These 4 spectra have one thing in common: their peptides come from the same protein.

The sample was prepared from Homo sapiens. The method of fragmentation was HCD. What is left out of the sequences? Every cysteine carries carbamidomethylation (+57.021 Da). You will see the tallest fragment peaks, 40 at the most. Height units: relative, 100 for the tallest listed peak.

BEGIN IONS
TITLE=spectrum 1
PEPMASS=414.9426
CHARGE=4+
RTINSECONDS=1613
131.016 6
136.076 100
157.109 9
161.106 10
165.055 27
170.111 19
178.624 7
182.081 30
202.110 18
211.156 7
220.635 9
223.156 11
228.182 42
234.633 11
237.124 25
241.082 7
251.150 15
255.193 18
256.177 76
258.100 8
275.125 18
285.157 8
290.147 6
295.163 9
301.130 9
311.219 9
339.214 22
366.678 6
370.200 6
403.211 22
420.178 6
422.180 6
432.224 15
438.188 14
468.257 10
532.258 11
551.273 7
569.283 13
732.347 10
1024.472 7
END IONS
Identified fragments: y1 +Y (182.08), y2 +I (295.16), y3 +H (432.22), y4 +H (569.28), y5 +Y (732.35), y5^2 (366.68), b2 +RV (256.18), b3 +M[Oxidation] (403.21), b3^2 (202.11), b4 +E (532.26), y4-H2O (551.27), b3-CH4SO (339.21), b4-CH4SO (468.26), b8-CH4SO (1024.47), a2 (228.18), internal HI-CO (223.16), internal HI (251.15), internal HH (275.13), internal YH (301.13), internal YHH (438.19), imm. Y (136.08)
Proposed sequence: RVM[Oxidation]EETYYHHIY - 99%

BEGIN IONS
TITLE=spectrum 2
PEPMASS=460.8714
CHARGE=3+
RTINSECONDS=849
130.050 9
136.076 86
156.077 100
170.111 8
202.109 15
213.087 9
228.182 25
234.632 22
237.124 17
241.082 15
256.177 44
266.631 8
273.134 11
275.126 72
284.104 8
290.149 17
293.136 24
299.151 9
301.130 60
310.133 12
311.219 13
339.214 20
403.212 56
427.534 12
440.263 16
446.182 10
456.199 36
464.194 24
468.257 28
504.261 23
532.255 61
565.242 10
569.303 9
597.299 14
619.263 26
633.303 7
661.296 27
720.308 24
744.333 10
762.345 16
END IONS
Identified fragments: y1 +H (156.08), y2 +H (293.14), y3 +Y (456.20), y4 +Y (619.26), y4^2 (310.13), y5 +T (720.31), b2 +RV (256.18), b3 +M[Oxidation] (403.21), b3^2 (202.11), b4 +E (532.26), b4^2 (266.63), b5 +E (661.30), b6 +T (762.35), y2-H2O (275.13), b3-CH4SO (339.21), b4-CH4SO (468.26), b5-CH4SO (597.30), b6-H2O (744.33), a2 (228.18), a4 (504.26), a5 (633.30), internal YH-CO (273.13), internal YH (301.13), internal YYH (464.19), internal TYYH (565.24), imm. Y (136.08)
Proposed sequence: RVM[Oxidation]EETYYHH - 99%

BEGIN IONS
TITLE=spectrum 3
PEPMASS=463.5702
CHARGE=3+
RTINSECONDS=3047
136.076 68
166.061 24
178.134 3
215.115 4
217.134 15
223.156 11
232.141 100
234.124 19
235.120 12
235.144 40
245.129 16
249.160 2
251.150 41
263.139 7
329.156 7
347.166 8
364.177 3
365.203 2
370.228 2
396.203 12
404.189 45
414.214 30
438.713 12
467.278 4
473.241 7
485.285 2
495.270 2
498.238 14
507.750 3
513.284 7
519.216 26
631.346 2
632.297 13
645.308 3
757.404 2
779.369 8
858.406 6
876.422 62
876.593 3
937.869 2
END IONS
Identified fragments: y2 +GR (232.14), y3 +N[Deamidated] (347.17), y4 +G (404.19), y5 +D (519.22), y6 +I (632.30), y7 +F (779.37), y8 +P (876.42), y8^2 (438.71), b2 +VY (263.14), b4 +IH (513.28), b6 +PF (757.40), y2-NH3 (215.12), y3-H2O (329.16), y8-H2O (858.41), y9-H2O^2 (498.24), b2-H2O (245.13), b4-H2O (495.27), a2 (235.14), a4 (485.29), internal IH-CO (223.16), internal HP (235.12), internal IH (251.15), internal YIH (414.21), internal PFID (473.24), imm. Y (136.08)
Proposed sequence: VYIHPFIDGN[Deamidated]GR - 99%

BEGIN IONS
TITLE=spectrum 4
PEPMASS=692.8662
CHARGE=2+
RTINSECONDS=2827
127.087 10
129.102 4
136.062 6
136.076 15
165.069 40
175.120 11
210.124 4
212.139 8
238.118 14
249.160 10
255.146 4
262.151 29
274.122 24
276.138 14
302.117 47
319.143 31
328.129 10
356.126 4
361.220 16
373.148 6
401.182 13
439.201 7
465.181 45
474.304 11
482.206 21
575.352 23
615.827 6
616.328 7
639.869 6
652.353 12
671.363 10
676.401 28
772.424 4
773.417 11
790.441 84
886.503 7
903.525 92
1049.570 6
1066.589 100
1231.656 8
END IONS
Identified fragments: y1 +R (175.12), y2 +S (262.15), y3 +V (361.22), y4 +L (474.30), y5 +T (575.35), y6 +T (676.40), y7 +N (790.44), y8 +I (903.53), y9 +Y (1066.59), b2 +[Carbamyl]-M[Oxidation]K (319.14), b3 +Y (482.21), y7-H2O (772.42), y7-NH3 (773.42), y8-NH3 (886.50), y9-NH3 (1049.57), b2-CH4SO (255.15), b2-NH3 (302.12), b3-NH3 (465.18), imm. Y (136.08)
Proposed sequence: [Carbamyl]-M[Oxidation]KYINTTLVSR - 98%

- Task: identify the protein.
  Protein adenylyltransferase FICD (FICD, Q9BVA6).

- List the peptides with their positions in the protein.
  RVMEETYYHH (217-226), RVMEETYYHHIY (217-228), MKYINTTLVSR (271-281), VYIHPFIDGNGR (360-371).

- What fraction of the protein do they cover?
  That is 35 of 458 residues, so 8%.